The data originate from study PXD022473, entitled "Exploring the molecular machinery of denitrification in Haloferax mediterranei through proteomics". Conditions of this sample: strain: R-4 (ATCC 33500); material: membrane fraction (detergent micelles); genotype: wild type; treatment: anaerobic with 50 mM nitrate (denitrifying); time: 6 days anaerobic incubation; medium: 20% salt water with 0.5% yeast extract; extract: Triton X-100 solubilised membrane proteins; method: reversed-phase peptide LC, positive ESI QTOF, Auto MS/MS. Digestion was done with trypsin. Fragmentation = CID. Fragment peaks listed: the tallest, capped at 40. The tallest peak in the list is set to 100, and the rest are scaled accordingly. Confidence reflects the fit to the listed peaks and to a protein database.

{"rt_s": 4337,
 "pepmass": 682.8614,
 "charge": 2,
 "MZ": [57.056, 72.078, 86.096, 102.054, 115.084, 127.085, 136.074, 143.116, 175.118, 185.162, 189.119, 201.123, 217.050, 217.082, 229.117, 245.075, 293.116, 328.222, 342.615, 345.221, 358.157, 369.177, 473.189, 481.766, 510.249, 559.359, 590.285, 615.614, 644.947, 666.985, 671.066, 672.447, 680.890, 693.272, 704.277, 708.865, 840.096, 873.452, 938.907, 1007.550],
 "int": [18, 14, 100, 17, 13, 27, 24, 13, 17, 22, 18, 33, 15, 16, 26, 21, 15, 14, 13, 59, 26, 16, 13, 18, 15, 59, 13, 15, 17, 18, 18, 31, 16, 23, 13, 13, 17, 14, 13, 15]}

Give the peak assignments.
{"86.096": "L/I immonium", "102.054": "E immonium", "136.074": "Y immonium", "175.118": "y(1)", "201.123": "a(2)", "217.082": "internal-DE-CO", "229.117": "b(2)", "245.075": "internal-DE", "328.222": "internal-ITI", "345.221": "y(3)", "358.157": "b(3)", "473.189": "b(4)", "559.359": "y(5)", "672.447": "y(6)", "693.272": "b(6)", "1007.550": "y(9)"}

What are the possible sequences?
IDEDGYITILGR
Certainty: almost certain
Next best: nothing close

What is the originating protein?
Acetate--CoA ligase (acs, I3R9Q5), residues 520 to 531.

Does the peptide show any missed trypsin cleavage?
Count: 0.

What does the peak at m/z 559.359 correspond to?
That's y(5) at m/z 559.359, in other words the last 5 residues (TILGR), charge 1+.